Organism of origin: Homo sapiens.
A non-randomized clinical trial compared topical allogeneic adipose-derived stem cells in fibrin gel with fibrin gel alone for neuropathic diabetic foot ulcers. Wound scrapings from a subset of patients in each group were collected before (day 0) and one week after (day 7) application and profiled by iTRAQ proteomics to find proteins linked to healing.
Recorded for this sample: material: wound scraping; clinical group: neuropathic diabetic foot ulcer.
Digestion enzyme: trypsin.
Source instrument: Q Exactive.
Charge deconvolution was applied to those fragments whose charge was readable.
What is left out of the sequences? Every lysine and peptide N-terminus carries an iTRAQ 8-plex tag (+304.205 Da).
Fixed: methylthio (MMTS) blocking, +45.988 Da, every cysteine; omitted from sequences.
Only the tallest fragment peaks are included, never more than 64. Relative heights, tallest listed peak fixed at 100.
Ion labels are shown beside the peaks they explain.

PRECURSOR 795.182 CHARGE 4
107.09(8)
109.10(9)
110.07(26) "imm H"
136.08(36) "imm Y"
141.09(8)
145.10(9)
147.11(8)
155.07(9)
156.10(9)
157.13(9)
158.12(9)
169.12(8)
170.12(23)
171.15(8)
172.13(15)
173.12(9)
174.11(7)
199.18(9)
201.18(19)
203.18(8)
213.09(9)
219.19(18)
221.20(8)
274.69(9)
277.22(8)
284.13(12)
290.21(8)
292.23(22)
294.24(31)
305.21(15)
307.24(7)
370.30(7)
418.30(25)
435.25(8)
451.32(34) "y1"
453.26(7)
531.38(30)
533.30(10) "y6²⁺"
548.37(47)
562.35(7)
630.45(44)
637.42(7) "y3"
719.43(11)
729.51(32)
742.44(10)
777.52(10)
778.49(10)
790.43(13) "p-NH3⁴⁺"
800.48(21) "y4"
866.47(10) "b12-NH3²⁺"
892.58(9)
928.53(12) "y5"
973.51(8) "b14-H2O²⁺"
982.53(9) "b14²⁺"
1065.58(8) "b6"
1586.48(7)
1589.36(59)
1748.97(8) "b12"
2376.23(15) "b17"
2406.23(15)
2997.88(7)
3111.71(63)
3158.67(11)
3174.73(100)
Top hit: M[+15.9949]SQLERNIETIINTFHQYSVK at M+2
Confidence: 80%
Alternatives: LIM[+15.9949]WDPDRYGTTVPYTSRRPK at M+1 (5%); another sequence or form (15%)
Measured neutral mass: 3176.699 Da (M+2 peak)